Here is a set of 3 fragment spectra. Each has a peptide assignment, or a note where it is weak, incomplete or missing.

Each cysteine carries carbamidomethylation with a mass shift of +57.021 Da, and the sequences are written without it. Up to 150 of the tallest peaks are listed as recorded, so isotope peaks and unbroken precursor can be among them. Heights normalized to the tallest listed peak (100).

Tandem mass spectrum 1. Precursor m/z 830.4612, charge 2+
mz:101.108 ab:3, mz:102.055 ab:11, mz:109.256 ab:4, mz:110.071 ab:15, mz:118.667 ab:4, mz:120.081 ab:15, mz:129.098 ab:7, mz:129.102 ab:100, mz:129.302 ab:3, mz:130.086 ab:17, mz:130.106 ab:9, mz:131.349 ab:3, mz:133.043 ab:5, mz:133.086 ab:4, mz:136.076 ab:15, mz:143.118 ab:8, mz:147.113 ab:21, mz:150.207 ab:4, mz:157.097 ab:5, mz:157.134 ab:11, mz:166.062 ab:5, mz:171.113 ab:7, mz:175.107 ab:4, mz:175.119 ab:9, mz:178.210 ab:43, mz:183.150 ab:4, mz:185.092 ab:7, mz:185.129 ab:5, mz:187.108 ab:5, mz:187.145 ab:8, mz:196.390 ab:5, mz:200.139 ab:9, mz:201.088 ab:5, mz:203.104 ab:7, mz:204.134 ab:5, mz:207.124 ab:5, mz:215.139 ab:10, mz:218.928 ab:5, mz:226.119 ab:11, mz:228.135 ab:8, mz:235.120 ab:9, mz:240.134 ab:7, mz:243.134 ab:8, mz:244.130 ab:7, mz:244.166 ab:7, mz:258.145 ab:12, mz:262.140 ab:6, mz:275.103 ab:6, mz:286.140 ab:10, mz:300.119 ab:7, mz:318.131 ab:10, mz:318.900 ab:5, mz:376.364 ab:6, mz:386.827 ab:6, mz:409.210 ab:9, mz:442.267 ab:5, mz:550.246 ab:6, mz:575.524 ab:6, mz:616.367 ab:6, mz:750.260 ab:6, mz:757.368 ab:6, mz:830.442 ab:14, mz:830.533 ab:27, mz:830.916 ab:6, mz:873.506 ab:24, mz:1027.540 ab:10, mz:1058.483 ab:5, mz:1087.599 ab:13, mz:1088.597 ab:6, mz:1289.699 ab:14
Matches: no reliable match
Precursor neutral mass: 1658.908 Da

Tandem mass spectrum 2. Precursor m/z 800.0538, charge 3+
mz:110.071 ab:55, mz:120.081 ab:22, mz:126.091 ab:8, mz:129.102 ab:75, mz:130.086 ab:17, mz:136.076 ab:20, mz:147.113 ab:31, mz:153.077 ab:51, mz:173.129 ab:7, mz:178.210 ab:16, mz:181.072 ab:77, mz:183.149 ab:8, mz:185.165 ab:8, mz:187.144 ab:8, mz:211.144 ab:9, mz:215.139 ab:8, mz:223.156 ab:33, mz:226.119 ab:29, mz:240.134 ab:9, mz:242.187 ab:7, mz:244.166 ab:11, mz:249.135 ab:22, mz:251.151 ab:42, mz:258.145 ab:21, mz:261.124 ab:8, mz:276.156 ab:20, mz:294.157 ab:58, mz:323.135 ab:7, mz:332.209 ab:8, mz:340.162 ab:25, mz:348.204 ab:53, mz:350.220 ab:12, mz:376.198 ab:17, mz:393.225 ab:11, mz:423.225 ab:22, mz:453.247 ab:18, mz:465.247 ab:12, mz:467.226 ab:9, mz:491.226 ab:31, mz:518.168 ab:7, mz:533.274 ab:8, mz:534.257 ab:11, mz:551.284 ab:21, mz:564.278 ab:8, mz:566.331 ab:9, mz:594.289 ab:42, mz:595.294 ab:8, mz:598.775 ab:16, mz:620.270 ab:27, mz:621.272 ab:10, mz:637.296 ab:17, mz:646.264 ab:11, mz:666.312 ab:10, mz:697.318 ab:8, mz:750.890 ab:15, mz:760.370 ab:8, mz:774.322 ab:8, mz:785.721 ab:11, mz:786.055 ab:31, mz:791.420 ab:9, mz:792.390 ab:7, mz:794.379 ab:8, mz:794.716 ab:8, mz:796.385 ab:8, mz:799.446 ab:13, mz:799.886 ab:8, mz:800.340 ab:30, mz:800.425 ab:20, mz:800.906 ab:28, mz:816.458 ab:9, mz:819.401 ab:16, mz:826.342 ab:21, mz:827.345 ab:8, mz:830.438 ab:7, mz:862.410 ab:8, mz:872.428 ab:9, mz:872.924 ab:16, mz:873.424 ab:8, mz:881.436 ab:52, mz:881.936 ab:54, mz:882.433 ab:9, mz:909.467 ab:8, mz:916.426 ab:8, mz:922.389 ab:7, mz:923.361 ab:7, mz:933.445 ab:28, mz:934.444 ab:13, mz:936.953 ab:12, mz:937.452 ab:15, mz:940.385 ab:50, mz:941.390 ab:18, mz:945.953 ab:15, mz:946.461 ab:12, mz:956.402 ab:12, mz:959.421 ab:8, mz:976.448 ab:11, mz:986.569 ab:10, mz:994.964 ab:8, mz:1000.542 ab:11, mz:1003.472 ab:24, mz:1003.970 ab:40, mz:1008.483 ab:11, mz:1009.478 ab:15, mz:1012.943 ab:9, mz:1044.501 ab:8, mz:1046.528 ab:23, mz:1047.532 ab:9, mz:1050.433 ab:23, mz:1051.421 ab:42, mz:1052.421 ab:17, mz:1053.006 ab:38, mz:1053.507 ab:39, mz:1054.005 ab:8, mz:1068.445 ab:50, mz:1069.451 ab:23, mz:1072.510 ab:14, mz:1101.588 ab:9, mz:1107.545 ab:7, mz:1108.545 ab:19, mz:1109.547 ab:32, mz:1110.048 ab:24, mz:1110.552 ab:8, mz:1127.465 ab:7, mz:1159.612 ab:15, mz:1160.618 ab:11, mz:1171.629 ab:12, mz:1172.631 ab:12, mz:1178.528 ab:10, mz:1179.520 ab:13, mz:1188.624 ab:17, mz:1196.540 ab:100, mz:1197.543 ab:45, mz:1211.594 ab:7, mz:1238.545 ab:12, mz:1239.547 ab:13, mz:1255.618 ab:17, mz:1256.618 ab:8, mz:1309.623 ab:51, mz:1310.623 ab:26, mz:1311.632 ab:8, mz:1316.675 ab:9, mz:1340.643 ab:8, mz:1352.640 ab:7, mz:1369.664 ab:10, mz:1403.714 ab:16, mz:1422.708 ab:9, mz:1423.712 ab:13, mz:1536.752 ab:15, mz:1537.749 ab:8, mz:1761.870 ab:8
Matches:
1) (ac)-HLVDEPQNLIKQNCDQFEK at M+1, probability 0.85
2) HLVDEPQNLIK(ac)QNCDQFEK at M+1, probability 0.10
Same sequence; the site is what is uncertain.
Chemical formula: C103H161N29O35S | Precursor neutral mass: 2397.140 Da (M+1 peak) | Residues whose order the peaks leave open: P6-Q7
Peak identities (best match):
y9: 1196.540
y1-H2O: 129.102
Imm-H: 110.071
y14^2+i: 881.936
y14^2: 881.436
y10: 1309.623
y8: 1068.445
y7: 940.385
y9+i: 1197.543
y8-NH3: 1051.421
y16^2+i: 1003.970
y17^2+i: 1053.507
y17^2: 1053.006
y18^2: 1109.547
y1: 147.113
int PQ: 226.119
y10+i: 1310.623
int PQN: 340.162
y18^2+i: 1110.048
y16^2: 1003.472
y8-H2O: 1050.433
y8+i: 1069.451
y3: 423.225
Imm-F: 120.081
y4: 551.284
y6: 826.342
y2-H2O: 258.145
y2: 276.156
int PQNL: 453.247
y7+i: 941.390
y1-NH3: 130.086
y8-NH3+i: 1052.421
y9^2: 598.775
y14-NH3^2: 872.924
y12: 1536.752
y15-NH3^2: 937.452
y15^2: 945.953
y9-NH3: 1179.520
y11+i: 1423.712
y15^2+i: 946.461
y15-H2O^2: 936.953
y4-NH3: 534.257
y5: 666.312
y9-H2O: 1178.528
y14^2+2i: 882.433
y14-H2O^2: 872.428
y11: 1422.708
int PQNLI: 566.331
y17-NH3^2: 1044.501
y4-H2O: 533.274
y16-NH3^2: 994.964
y14-NH3^2+i: 873.424
y6+i: 827.345
y12+i: 1537.749
y14: 1761.870
y17^2+2i: 1054.005
y12-NH3^2: 760.370
y18^2+2i: 1110.552
y10+2i: 1311.632
int QNCD: 518.168
y7-NH3: 923.361
int IK: 242.187

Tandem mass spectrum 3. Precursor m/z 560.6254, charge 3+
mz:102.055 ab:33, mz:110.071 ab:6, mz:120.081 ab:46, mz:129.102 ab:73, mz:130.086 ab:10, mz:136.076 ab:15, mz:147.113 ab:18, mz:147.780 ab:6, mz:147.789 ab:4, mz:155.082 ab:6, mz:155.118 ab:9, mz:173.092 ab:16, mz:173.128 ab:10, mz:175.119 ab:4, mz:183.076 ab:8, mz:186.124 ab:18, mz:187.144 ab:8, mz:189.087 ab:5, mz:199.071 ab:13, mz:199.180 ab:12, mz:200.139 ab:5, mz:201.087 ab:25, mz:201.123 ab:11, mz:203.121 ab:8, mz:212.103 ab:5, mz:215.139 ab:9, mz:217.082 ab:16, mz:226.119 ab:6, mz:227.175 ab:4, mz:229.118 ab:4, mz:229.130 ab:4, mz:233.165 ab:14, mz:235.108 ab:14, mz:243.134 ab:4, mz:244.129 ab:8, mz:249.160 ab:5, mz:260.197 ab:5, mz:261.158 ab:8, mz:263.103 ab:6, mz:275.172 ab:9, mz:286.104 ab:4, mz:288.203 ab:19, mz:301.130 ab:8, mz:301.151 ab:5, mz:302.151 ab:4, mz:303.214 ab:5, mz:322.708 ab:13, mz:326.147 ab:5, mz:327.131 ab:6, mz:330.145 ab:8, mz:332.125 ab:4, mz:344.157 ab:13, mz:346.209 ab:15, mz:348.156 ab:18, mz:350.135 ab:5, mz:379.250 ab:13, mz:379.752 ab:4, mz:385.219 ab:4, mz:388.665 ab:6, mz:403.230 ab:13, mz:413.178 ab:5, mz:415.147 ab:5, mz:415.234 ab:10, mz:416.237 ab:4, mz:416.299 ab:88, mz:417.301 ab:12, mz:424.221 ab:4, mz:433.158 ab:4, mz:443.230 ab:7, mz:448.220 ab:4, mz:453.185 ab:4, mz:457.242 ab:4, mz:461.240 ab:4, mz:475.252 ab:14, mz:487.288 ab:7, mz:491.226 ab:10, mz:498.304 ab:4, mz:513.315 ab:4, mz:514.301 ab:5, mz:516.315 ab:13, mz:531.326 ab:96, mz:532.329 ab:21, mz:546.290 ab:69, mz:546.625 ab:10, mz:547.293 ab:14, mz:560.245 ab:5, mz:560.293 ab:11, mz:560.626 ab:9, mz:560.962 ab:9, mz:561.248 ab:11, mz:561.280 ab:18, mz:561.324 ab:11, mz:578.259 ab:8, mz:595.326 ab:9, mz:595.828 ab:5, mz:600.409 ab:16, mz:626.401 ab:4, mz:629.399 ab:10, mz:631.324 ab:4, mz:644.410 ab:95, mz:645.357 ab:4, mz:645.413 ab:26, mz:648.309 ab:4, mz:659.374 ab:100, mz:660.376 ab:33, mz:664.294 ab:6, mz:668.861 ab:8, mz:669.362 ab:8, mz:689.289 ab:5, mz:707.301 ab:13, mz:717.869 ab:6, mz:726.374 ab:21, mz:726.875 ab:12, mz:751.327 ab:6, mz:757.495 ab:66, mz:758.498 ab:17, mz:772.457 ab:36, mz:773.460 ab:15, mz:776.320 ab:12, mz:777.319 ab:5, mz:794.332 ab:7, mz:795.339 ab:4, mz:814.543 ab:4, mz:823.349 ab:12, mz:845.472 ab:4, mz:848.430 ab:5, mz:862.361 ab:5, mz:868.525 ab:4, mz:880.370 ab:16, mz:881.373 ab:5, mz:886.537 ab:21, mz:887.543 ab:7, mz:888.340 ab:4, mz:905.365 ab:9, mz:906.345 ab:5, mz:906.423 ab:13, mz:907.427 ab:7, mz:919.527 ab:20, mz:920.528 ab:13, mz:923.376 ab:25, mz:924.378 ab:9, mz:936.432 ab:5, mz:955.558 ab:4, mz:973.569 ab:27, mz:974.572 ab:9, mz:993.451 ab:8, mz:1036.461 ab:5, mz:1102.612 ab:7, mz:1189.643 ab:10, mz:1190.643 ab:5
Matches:
1) (ac)-GKDFSESELIDLRK at M+1, probability 0.99
Chemical formula: C73H119N19O26 | Precursor neutral mass: 1678.854 Da (M+1 peak) | Residues whose order the peaks leave open: G1-K2
Peak identities:
y4: 531.326
y5: 644.410
y3: 416.299
y1-H2O: 129.102
y6: 757.495
Imm-F: 120.081
Imm-E: 102.055
y8: 973.569
y5+i: 645.413
y7: 886.537
y4+i: 532.329
y12^2: 726.374
y1: 147.113
y6+i: 758.498
y5^2: 322.708
y6^2: 379.250
y3+i: 417.301
y12^2+i: 726.875
prec^3: 560.293
y10: 1189.643
y1-NH3: 130.086
y10^2: 595.326
prec^3+i: 560.626
y8+i: 974.572
prec^3+2i: 560.962
y11^2: 668.861
y11^2+i: 669.362
y7+i: 887.543
y8^2: 487.288
y9: 1102.612
y10+i: 1190.643
y2: 303.214
y10^2+i: 595.828
int DFS: 350.135
a2: 200.139
y4-NH3: 514.301
int DLR: 385.219
y4-H2O: 513.315
b8-NH3^2: 453.185
int DFS-H2O: 332.125
y7-H2O: 868.525
y8-H2O: 955.558
y5-H2O: 626.401
int IDLR: 498.304
y6^2+i: 379.752
int SESE: 433.158

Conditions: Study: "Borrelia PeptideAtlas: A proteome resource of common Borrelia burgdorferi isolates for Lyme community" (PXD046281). Taxonomy: Borreliella burgdorferi. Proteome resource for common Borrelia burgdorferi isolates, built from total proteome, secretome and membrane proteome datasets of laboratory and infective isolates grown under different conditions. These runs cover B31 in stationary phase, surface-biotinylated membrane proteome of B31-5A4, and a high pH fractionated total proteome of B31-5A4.